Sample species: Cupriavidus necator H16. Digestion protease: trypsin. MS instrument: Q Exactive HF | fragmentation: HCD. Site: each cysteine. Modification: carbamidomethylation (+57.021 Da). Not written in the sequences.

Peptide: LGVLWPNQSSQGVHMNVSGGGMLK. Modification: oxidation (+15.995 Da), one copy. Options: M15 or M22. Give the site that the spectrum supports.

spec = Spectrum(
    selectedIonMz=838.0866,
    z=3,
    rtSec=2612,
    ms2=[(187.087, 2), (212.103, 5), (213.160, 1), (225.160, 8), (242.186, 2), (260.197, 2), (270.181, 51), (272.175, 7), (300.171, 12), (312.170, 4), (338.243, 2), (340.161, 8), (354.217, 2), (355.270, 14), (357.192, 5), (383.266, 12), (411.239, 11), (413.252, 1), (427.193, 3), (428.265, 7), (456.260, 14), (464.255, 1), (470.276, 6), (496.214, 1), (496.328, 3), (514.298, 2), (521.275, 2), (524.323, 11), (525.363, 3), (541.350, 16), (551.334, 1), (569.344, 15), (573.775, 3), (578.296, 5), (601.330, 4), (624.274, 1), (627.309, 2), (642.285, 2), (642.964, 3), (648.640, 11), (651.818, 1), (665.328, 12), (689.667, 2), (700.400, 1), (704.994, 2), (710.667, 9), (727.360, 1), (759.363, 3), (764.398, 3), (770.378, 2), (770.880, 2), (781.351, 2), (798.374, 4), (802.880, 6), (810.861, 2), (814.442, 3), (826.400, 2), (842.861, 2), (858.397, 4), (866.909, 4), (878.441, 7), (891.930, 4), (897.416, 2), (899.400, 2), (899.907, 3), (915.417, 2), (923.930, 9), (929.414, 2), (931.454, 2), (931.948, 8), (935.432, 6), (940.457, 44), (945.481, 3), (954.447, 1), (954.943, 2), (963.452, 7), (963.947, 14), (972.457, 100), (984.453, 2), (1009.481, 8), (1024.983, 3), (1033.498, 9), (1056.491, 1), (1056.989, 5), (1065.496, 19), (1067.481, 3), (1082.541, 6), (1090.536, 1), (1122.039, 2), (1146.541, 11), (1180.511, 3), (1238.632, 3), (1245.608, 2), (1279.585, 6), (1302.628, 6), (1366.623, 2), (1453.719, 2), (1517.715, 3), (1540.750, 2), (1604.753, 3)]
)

Localized to M22: LGVLWPNQSSQGVHMNVSGGGM[Oxidation]LK. Putting the modification on M22 matches y6+ at 578.296, y7+ at 665.328 and y9+ at 878.441; putting it on M15 does not.

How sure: confident
What each peak is:
ion	m/z
internal-PN	212.103
internal-VL	213.160
a3+	242.186
y2+	260.197
b3+	270.181
internal-LW-CO	272.175
internal-LW	300.171
internal-PNQ	340.161
a4+	355.270
b4+	383.266
internal-PNQS	427.193
internal-GVLW	456.260
y4+	464.255
y6-CH4SO+	514.298
y5+	521.275
a5+	541.350
b5-H2O+	551.334
b5+	569.344
y11++	573.775
y6+	578.296
y7-CH4SO+	601.330
internal-PNQSSQ	642.285
y13++	651.818
y7+	665.328
y8-CH4SO+	700.400
y15-CH4SO++	727.360
y15++	759.363
y8+	764.398
y16-CH4SO++	770.880
y16++	802.880
y9-CH4SO+	814.442
y17-NH3++	858.397
y17++	866.909
y9+	878.441
y18-CH4SO++	891.930
y18-NH3++	915.417
y18++	923.930
y19-CH4SO++	940.457
y10-CH4SO+	945.481
y19-H2O++	963.452
y19-NH3++	963.947
y19++	972.457
y10+	1009.481
y20-CH4SO++	1033.498
y20-H2O++	1056.491
y20-NH3++	1056.989
y20++	1065.496
y11-CH4SO+	1082.541
y21++	1122.039
y11+	1146.541
y13-CH4SO+	1238.632
y12+	1245.608
y13+	1302.628
y15-CH4SO+	1453.719
y15+	1517.715
y16-CH4SO+	1540.750
y16+	1604.753